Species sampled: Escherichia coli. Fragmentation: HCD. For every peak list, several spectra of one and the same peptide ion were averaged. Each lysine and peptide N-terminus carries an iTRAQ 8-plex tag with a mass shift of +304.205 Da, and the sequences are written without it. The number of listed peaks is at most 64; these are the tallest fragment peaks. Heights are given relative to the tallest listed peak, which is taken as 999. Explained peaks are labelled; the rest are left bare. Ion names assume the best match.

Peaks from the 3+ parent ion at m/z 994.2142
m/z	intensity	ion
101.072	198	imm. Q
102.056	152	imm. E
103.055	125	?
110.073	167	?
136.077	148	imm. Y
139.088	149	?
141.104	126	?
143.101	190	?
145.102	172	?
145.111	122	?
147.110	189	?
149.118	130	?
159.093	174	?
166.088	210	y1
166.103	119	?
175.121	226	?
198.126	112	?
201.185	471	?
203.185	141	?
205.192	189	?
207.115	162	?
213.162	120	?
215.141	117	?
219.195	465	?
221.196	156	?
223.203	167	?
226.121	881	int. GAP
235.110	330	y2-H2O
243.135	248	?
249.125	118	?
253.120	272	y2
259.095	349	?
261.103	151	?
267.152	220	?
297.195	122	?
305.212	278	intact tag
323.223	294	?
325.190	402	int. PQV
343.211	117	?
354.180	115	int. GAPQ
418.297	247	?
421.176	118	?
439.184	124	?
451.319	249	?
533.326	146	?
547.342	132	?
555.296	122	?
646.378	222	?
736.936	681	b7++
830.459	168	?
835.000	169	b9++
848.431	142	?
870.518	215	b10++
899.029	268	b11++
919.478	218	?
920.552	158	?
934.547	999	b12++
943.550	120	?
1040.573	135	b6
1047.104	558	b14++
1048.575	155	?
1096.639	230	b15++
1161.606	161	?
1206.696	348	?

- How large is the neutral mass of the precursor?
  Result 2979.621 Da; calc: (m/z − 1.00728) × 3.

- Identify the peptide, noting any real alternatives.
  QYTTLEKPVAGAPQVLEFFSF
Confidence in the match: almost certain
Competing matches: none in contention

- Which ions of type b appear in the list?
  b6, b7, b9, b10, b11, b12, b14 and b15.

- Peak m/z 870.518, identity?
  It is b10++ at m/z 870.518: the first 10 residues (QYTTLEKPVA), charge 2+.

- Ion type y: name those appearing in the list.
  y1 and y2.